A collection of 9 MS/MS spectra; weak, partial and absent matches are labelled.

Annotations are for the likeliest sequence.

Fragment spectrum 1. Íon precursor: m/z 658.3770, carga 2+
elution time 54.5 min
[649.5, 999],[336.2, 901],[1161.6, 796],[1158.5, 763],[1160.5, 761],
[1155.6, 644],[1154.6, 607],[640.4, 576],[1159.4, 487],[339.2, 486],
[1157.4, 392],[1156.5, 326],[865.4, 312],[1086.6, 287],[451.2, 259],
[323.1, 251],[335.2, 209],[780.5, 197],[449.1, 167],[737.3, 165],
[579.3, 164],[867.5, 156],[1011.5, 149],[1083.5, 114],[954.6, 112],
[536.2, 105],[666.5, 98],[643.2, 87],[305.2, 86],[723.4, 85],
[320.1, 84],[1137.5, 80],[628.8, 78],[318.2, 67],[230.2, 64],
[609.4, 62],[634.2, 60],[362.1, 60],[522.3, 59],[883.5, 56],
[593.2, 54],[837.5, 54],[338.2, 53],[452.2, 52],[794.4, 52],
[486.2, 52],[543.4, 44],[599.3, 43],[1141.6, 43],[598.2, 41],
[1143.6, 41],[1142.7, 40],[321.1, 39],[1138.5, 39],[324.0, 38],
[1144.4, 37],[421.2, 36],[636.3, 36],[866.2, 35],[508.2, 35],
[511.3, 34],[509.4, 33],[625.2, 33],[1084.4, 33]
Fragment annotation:
* 451.2 = y1+
* 522.3 = y2+
* 579.3 = y3+
* 666.5 = y4+
* 723.4 = y5+
* 780.5 = y6+
* 867.5 = y7+
* 954.6 = y8+
* 362.1 = b1+
* 449.1 = b2+
* 536.2 = b3+
* 593.2 = b4+
* 737.3 = b6+
* 794.4 = b7+
* 865.4 = b8+
* 421.2 = a2+
* 508.2 = a3+
* 649.5 = precursor-H2O++
* 452.2 = y1+ iso1
* 866.2 = b8+ iso1
Interpretation: (tmtpro)-GSSGGSGAK(tmtpro) (99%)
Monoisotopic mass: 1314.7389 Da
Organism: Mus musculus

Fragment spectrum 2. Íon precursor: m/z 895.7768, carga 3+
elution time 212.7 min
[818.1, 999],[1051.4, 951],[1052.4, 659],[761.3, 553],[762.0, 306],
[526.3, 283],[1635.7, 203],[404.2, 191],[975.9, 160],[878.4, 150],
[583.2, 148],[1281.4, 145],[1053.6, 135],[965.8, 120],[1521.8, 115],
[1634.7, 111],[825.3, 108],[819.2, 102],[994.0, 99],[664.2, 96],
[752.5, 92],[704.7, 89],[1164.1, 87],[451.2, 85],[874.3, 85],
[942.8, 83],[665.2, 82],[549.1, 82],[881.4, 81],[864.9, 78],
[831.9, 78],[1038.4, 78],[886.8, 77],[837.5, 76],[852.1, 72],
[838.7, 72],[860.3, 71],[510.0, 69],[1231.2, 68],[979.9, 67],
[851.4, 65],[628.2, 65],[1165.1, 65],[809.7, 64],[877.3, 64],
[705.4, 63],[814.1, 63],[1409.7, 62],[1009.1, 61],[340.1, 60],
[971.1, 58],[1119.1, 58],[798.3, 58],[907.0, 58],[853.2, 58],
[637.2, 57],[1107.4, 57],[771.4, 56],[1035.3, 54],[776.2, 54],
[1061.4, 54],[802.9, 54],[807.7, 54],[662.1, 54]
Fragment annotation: none
Interpretation: unknown

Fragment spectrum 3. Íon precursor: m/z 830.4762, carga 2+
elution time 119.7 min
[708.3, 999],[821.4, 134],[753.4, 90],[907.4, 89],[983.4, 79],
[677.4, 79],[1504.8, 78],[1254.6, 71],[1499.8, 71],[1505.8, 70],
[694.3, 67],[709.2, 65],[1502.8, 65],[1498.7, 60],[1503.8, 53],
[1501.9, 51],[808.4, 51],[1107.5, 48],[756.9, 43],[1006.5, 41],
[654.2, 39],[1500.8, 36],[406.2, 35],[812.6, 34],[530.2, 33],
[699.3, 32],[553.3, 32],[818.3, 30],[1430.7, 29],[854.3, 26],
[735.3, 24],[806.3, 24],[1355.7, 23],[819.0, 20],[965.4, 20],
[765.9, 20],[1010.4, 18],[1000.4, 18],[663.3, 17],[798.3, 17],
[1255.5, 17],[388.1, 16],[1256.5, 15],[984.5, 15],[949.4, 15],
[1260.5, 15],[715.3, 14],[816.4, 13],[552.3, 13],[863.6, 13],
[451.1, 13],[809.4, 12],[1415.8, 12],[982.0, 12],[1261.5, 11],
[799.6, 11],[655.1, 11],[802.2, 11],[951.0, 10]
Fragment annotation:
* 677.4 = y3+
* 806.3 = y4+
* 907.4 = y5+
* 1006.5 = y6+
* 1107.5 = y7+
* 1254.6 = y8+
* 406.2 = b1+
* 553.3 = b2+
* 654.2 = b3+
* 753.4 = b4+
* 854.3 = b5+
* 983.4 = b6+
* 708.3 = b7++
* 735.3 = b4-H2O+
* 965.4 = b6-H2O+
* 821.4 = precursor-H2O++
* 655.1 = b3+ iso1
* 984.5 = b6+ iso1
* 1255.5 = y8+ iso1
Interpretation: (tmtpro)-TFTVTEK(tmtpro)PE (99%)
Monoisotopic mass: 1658.9376 Da
Organism: Streptococcus sp.

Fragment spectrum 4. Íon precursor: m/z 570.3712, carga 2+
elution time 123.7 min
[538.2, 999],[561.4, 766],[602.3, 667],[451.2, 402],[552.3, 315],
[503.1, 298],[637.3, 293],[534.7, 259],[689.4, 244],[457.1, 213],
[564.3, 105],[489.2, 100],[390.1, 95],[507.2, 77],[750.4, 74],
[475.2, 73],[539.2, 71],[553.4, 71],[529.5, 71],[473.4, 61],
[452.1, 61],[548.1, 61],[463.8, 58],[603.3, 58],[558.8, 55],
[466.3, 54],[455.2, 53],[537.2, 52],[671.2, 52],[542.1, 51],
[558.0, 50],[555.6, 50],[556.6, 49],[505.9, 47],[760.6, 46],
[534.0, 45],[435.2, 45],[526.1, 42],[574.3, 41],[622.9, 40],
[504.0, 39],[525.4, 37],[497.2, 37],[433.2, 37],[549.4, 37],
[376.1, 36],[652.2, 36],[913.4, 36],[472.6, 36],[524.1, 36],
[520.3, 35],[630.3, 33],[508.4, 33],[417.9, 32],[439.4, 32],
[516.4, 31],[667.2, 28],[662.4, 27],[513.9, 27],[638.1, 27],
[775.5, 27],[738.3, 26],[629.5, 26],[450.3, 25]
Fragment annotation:
* 451.2 = y1+
* 538.2 = y2+
* 637.3 = y3+
* 750.4 = y4+
* 913.4 = y5+
* 457.1 = y5++
* 390.1 = b3+
* 503.1 = b4+
* 602.3 = b5+
* 689.4 = b6+
* 433.2 = y1-H2O+
* 561.4 = precursor-H2O++
* 452.1 = y1+ iso1
* 504.0 = b4+ iso1
* 539.2 = y2+ iso1
* 603.3 = b5+ iso1
* 638.1 = y3+ iso1
Interpretation: LIYLVSK(tmtpro) (99%)
Monoisotopic mass: 1138.7286 Da

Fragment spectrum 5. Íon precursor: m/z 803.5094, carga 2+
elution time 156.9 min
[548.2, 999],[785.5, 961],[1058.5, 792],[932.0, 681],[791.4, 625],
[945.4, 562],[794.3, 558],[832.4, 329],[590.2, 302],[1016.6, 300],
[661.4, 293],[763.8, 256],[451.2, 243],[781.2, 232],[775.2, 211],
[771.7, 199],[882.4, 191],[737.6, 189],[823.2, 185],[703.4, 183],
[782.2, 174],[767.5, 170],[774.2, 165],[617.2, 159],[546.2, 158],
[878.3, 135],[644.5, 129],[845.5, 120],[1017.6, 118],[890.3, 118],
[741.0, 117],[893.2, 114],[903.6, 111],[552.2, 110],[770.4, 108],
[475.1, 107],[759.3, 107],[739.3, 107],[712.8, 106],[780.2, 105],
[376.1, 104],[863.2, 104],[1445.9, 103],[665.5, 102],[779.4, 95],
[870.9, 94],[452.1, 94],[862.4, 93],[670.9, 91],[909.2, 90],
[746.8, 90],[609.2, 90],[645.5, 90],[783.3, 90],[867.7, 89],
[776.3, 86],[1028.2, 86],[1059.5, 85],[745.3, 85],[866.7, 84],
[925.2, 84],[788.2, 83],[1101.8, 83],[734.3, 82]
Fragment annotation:
* 451.2 = y1+
* 548.2 = y2+
* 661.4 = y3+
* 903.6 = y5+
* 1016.6 = y6+
* 376.1 = b1+
* 475.1 = b2+
* 590.2 = b3+
* 703.4 = b4+
* 832.4 = b5+
* 945.4 = b6+
* 1058.5 = b7+
* 794.3 = precursor-H2O++
* 452.1 = y1+ iso1
* 1017.6 = y6+ iso1
* 1059.5 = b7+ iso1
Interpretation: (tmtpro)-AVDLQ(deam)ILPK(tmtpro) (99%)
Monoisotopic mass: 1604.9998 Da
Organism: Mus musculus

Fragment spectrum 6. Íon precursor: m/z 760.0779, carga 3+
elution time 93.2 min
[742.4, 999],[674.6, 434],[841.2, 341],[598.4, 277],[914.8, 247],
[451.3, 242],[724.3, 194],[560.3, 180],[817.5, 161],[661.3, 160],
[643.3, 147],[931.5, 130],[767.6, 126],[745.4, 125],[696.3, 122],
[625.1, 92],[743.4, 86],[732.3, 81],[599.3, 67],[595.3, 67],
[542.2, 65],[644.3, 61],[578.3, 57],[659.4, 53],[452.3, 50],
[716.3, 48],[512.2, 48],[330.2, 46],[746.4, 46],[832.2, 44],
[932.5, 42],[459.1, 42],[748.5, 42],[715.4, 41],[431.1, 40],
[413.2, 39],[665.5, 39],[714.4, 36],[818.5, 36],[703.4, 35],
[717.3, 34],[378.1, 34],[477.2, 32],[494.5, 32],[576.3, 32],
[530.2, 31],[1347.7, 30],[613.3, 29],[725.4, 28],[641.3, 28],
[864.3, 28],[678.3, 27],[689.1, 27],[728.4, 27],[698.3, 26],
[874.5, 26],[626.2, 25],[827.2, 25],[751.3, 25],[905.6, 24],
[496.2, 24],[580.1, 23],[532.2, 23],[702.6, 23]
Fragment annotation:
* 451.3 = y1+
* 598.4 = y2+
* 745.4 = y3+
* 874.5 = y4+
* 931.5 = y5+
* 661.3 = b4+
* 817.5 = b6+
* 625.1 = b10++
* 1347.7 = b11+
* 674.6 = b11++
* 767.6 = b13++
* 841.2 = b14++
* 914.8 = b15++
* 728.4 = y3-NH3+
* 643.3 = b4-H2O+
* 452.3 = y1+ iso1
* 599.3 = y2+ iso1
* 644.3 = b4-H2O+ iso1
* 746.4 = y3+ iso1
* 818.5 = b6+ iso1
* 932.5 = y5+ iso1
Interpretation: (tmtpro)-GLGEGVSTDQVGEFFK(tmtpro) (99%)
Monoisotopic mass: 2277.2138 Da
Organism: Mus musculus

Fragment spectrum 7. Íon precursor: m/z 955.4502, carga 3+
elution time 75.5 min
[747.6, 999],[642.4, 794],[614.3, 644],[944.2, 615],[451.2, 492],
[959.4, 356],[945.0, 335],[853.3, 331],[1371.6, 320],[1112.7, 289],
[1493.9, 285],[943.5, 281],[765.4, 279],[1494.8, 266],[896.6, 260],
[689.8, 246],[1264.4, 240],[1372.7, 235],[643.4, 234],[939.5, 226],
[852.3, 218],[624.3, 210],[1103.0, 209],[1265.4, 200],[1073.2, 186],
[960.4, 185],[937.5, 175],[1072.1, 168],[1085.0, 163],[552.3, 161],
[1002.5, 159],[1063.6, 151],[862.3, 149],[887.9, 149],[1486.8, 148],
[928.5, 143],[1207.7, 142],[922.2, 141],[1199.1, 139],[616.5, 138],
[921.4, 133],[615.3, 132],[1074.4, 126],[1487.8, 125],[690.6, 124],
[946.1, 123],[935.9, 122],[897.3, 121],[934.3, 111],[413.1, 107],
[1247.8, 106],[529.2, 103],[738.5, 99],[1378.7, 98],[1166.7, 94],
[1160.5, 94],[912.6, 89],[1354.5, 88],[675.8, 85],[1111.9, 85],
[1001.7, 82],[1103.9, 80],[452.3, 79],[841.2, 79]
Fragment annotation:
* 451.2 = y1+
* 614.3 = y2+
* 765.4 = y3+
* 862.3 = y4+
* 959.4 = y5+
* 1160.5 = y7+
* 1371.6 = y9+
* 1486.8 = y10+
* 1063.6 = y15++
* 1111.9 = y16++
* 529.2 = b2+
* 642.4 = b3+
* 616.5 = b8++
* 1378.7 = b9+
* 689.8 = b9++
* 747.6 = b10++
* 853.3 = b12++
* 896.6 = b13++
* 1207.7 = b18++
* 624.3 = b3-H2O+
* 937.5 = b6-H2O+
* 944.2 = b14-H2O++
* 452.3 = y1+ iso1
* 615.3 = y2+ iso1
* 643.4 = b3+ iso1
* 960.4 = y5+ iso1
* 1372.7 = y9+ iso1
* 1487.8 = y10+ iso1
Interpretation: [+304.2071]-HSIPSEM[+15.9949]EFDPNSNPPC[+47.9847]YK[+304.2071] (40%)

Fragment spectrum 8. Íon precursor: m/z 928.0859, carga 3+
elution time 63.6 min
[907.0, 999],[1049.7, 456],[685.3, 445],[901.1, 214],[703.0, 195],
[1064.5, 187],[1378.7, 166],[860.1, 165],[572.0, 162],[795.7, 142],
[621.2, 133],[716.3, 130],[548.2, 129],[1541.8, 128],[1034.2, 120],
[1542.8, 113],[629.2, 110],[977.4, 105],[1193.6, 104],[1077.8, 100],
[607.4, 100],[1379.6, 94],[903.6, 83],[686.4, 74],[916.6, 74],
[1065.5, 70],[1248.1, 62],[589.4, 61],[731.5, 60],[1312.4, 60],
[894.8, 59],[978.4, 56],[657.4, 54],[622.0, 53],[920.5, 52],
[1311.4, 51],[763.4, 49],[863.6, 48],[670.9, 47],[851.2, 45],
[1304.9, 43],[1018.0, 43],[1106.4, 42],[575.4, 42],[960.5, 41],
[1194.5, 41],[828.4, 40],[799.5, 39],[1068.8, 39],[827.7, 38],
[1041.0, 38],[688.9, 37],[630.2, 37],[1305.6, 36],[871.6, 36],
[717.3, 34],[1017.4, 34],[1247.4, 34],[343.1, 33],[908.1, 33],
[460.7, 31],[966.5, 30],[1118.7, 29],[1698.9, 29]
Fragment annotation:
* 629.2 = y6+
* 716.3 = y7+
* 863.6 = y8+
* 977.4 = y10+
* 1064.5 = y11+
* 1193.6 = y12+
* 1378.7 = y14+
* 1541.8 = y15+
* 966.5 = y19++
* 1049.7 = y21++
* 548.2 = b2+
* 685.3 = b3+
* 572.0 = b8++
* 621.2 = b9++
* 703.0 = b10++
* 731.5 = b11++
* 795.7 = b12++
* 860.1 = b13++
* 903.6 = b14++
* 1034.2 = b17++
* 1077.8 = b18++
* 1304.9 = b23++
* 657.4 = a3+
* 630.2 = y6+ iso1
* 686.4 = b3+ iso1
* 717.3 = y7+ iso1
* 978.4 = y10+ iso1
* 1065.5 = y11+ iso1
* 1194.5 = y12+ iso1
* 1379.6 = y14+ iso1
* 1542.8 = y15+ iso1
Interpretation: (tmtpro)-QDHPS(-h2o)SM(ox)GVYGQESGGFSGPGENR (60%); or (tmtpro)-QDHPSS(-h2o)M(ox)GVYGQESGGFSGPGENR (25%)
Too few site-determining ions to place the modification firmly.
Organism: Mus musculus

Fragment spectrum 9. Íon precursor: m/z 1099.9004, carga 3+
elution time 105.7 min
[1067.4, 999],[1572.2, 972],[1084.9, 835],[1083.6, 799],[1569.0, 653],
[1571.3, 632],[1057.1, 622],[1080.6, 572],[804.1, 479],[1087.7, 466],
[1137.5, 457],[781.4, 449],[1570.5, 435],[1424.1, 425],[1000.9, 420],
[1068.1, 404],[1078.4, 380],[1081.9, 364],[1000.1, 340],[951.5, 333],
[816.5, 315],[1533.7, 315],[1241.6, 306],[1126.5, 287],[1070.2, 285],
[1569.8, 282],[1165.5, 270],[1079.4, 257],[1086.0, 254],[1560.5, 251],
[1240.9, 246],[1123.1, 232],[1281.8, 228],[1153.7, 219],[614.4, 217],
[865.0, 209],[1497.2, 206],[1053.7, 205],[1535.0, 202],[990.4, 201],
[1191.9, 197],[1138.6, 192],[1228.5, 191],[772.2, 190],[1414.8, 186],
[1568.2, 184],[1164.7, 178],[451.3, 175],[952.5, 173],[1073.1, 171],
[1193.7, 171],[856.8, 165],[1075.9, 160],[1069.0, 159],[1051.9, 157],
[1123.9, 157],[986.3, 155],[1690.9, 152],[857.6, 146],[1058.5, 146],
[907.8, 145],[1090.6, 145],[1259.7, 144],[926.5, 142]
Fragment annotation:
* 451.3 = y1+
* 781.4 = y4+
* 951.5 = y6+
* 1153.7 = y8+
* 1281.8 = y9+
* 926.5 = b5+
* 1126.5 = b7+
* 614.4 = b8++
* 907.8 = b13++
* 1123.1 = b17++
* 1424.1 = b23++
* 1164.7 = b18-H2O++
* 952.5 = y6+ iso1
Interpretation: (tmtpro)-YFPDVTVTWEVDGTTQTTGIENSK(tmtpro) picked at isotope +1 (90%)
Monoisotopic mass: 3295.6745 Da

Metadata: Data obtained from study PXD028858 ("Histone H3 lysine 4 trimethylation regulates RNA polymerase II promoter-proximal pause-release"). Origin (species): Mus musculus. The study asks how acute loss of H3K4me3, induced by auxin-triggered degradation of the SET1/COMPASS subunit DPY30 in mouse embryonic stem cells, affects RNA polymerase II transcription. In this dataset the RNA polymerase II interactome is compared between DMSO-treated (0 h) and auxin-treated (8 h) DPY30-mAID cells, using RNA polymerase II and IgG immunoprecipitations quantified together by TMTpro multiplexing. Recorded for this sample: strain: E14 embryonic stem cells, DPY30-mAID; material: cells; extract: immunoprecipitate; mixed conditions: vehicle (DMSO) 0 h and auxin 8 h; anti-RNA polymerase II and IgG control pull-downs. Digestion: trypsin. Note that the data were acquired on Orbitrap Fusion Lumos with CID fragmentation. Fragment m/z values are accurate only to about 0.5.